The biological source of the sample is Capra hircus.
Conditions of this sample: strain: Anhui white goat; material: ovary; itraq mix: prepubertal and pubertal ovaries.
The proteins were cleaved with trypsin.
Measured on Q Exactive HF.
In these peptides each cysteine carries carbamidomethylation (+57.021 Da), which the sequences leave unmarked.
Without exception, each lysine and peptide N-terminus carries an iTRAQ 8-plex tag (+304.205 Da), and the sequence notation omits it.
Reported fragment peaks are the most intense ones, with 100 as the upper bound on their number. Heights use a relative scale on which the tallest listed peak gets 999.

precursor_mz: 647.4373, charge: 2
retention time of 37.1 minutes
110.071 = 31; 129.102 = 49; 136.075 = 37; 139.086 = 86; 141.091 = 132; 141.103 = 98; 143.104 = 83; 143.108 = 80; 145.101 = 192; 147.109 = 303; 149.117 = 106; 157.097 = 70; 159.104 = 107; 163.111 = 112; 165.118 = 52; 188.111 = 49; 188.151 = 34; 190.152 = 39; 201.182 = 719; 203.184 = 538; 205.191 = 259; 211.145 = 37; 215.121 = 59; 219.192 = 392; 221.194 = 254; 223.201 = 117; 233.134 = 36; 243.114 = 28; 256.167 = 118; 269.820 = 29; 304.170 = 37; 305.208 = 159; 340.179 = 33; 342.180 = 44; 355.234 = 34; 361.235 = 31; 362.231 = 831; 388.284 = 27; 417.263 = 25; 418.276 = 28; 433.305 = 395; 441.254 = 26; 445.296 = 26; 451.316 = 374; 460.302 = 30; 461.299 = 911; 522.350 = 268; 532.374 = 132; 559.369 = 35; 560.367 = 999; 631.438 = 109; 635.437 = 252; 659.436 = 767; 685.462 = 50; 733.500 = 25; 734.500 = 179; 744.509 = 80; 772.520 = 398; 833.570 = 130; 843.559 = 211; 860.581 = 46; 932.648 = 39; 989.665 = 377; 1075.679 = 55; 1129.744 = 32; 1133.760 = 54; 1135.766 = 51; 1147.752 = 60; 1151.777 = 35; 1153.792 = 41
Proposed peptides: {"GVVVLAK": 0.99}
Modified residues: only the fixed ones; Calculated mass: 1292.8641 Da; Precursor neutral mass: 1292.860 Da; Residues whose order the peaks leave open: none
Fragment matches: 451.316 is y(1), 522.350 is y(2), 635.437 is y(3), 734.500 is y(4), 833.570 is y(5), 932.648 is y(6), 362.231 is b(1), 461.299 is b(2), 560.367 is b(3), 659.436 is b(4), 772.520 is b(5), 843.559 is b(6), 433.305 is a(2), 532.374 is a(3), 631.438 is a(4), 305.208 is tag ion